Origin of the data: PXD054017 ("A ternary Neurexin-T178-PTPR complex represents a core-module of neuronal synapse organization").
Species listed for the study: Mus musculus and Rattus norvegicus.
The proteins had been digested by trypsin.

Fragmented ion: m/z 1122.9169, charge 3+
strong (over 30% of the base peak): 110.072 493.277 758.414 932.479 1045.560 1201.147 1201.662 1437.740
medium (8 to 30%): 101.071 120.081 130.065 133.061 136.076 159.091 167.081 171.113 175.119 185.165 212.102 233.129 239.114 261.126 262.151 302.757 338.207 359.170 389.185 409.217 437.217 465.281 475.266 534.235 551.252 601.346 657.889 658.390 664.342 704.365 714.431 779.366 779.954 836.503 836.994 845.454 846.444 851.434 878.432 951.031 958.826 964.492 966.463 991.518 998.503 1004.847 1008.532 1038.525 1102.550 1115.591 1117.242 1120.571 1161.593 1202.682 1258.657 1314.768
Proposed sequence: IITHPNFNGNTLDNDIMLIK[Carbamidomethyl]LSSPATLNSR (confidence 0.20); else IITHPNFNGNTLD[Carbamidomethyl]NDIMLIKLSSPATLNSR (confidence 0.05); else IITHPNFNGNTLDND[Carbamidomethyl]IMLIKLSSPATLNSR (confidence 0.05)
Precursor neutral mass: 3365.729 Da
Ions assigned, assuming the first: imm H at 110.072; imm F at 120.081; y1 at 175.119; y2 at 262.151; y3-NH3 at 359.170; b4 at 465.281; y7 at 758.414; y8 at 845.454; y9 at 932.479; y10 at 1045.560; precursor-NH3^3+ at 1117.242; b20^2+ at 1161.593